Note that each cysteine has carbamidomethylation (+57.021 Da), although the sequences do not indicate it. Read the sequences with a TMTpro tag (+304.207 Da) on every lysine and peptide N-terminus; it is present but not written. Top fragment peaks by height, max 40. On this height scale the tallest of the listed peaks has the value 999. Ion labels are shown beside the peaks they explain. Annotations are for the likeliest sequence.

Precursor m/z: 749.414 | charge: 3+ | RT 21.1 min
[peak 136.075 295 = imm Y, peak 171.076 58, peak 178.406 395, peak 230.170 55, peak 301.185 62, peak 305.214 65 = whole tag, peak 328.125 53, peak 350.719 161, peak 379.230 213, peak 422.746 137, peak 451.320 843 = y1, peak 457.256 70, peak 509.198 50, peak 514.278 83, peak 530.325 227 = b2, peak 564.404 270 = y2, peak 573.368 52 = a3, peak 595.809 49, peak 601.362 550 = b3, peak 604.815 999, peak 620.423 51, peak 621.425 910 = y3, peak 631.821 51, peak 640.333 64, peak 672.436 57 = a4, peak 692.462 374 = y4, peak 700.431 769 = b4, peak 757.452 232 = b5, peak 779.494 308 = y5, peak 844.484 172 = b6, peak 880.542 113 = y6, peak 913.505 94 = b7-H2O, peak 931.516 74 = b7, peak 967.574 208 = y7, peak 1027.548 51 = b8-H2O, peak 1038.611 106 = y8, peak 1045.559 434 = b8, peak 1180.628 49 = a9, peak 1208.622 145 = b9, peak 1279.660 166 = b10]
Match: PQAVGSSNYASTSAGLK
Match confidence: very strong, 99%
Runners-up: n/a
Modified residues: only the fixed ones | Monoisotopic mass: 2245.2200 Da | Intensity explained: 72% | Cleavages seen: 15 of 16 | Protein match: BRISC complex subunit Abraxas 2 (ABRAXAS2, Q15018)

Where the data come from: Species sampled: Homo sapiens. Protease: trypsin. Spectra were recorded on Orbitrap Fusion Lumos using HCD fragmentation.